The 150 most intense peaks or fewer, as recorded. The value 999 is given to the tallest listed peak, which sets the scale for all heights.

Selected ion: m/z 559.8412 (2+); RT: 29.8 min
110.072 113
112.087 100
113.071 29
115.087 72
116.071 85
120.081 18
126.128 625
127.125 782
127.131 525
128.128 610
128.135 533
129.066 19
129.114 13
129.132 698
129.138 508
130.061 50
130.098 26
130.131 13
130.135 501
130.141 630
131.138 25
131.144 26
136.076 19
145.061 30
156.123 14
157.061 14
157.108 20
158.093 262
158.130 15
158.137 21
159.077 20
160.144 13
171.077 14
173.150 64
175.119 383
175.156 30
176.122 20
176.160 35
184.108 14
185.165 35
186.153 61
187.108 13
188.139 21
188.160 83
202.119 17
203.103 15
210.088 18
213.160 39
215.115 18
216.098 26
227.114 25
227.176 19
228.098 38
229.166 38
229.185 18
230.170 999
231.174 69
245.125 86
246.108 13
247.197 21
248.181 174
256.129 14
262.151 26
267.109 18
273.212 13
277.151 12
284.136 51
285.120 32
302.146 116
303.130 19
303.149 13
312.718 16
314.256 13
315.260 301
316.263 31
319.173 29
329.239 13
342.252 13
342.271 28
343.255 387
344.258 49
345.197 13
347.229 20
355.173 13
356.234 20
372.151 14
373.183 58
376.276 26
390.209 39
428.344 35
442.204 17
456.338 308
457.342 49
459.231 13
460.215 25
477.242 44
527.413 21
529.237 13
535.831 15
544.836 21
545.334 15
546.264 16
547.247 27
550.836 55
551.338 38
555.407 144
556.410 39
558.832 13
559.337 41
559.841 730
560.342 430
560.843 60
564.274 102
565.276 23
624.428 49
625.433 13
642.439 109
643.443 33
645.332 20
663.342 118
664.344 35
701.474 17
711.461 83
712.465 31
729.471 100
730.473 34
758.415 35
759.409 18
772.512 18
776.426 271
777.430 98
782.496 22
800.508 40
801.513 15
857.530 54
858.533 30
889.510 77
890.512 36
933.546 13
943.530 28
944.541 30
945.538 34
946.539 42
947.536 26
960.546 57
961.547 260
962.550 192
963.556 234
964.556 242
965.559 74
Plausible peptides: {"[TMT6plex]-ILVSSAGSR": 0.99}
Modifications: a TMT 6/10/11-plex tag on the N-terminus | Monoisotopic mass: 1117.6658 Da | Share of listed intensity explained: 80% | Source protein: Collagen alpha-3(VI) chain (COL6A3, P12111) | Precursor neutral mass: 1117.668 Da | Peptide ends: one end was not made by the enzyme | Residues whose order the peaks leave open: none
Matched peaks:
- 112.087: R-NH3 immonium
- 126.128: reporter
- 127.125: reporter
- 127.131: reporter
- 128.128: reporter
- 128.135: reporter
- 129.066: int AG
- 129.114: R immonium
- 129.132: reporter
- 129.138: reporter
- 130.131: reporter
- 130.135: reporter
- 130.141: reporter
- 131.138: reporter
- 131.144: reporter
- 145.061: int GS
- 157.108: y1-H2O
- 158.093: y1-NH3
- 159.077: int SA
- 175.119: y1
- 176.122: y1 iso1
- 185.165: int LV-CO
- 187.108: int VS
- 213.160: int LV
- 216.098: int SAG
- 228.098: int SSA-H2O
- 230.170: tag ion
- 231.174: tag ion iso1
- 245.125: y2-NH3
- 246.108: int SSA
- 262.151: y2
- 302.146: y3-NH3
- 303.130: int SSAG
- 303.149: y3-NH3 iso1
- 315.260: a1
- 316.263: a1 iso1
- 319.173: y3
- 343.255: b1
- 344.258: b1 iso1
- 373.183: y4-NH3
- 390.209: y4
- 428.344: a2
- 456.338: b2
- 457.342: b2 iso1
- 459.231: y5-H2O
- 460.215: y5-NH3
- 477.242: y5
- 527.413: a3
- 546.264: y6-H2O
- 547.247: y6-NH3
- 550.836: p-H2O^2
- 551.338: p-H2O^2 iso1
- 555.407: b3
- 556.410: b3 iso1
- 559.841: p^2
- 560.342: p^2 iso1
- 560.843: p^2 iso2
- 564.274: y6
- 565.276: y6 iso1
- 624.428: b4-H2O
- 625.433: b4-H2O iso1
- 642.439: b4
- 643.443: b4 iso1
- 645.332: y7-H2O
- 663.342: y7
- 664.344: y7 iso1
- 701.474: a5
- 711.461: b5-H2O
- 712.465: b5-H2O iso1
- 729.471: b5
- 730.473: b5 iso1
- 758.415: y8-H2O
- 772.512: a6
- 776.426: y8
- 777.430: y8 iso1
- 782.496: b6-H2O
- 800.508: b6
- 801.513: b6 iso1
- 857.530: b7
- 858.533: b7 iso1

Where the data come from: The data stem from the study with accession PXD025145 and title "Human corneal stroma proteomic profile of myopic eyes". Species sampled: Homo sapiens. Lenticule stroma pooled, SDT lysis, FASP trypsin digestion, TMT labelling (6 channels), high-pH reversed-phase fractionation; nano-LC C18, Q Exactive positive mode, data-dependent top-10 HCD. Sample conditions: run type: fraction series; material: corneal stroma tissue (surgical lenticule); clinical group: myopia; tmt channels: low myopia (3 pools) and high myopia (3 pools); fraction: fraction 14. Cleaved with trypsin. MS2 spectra: HCD, acquired on Q Exactive.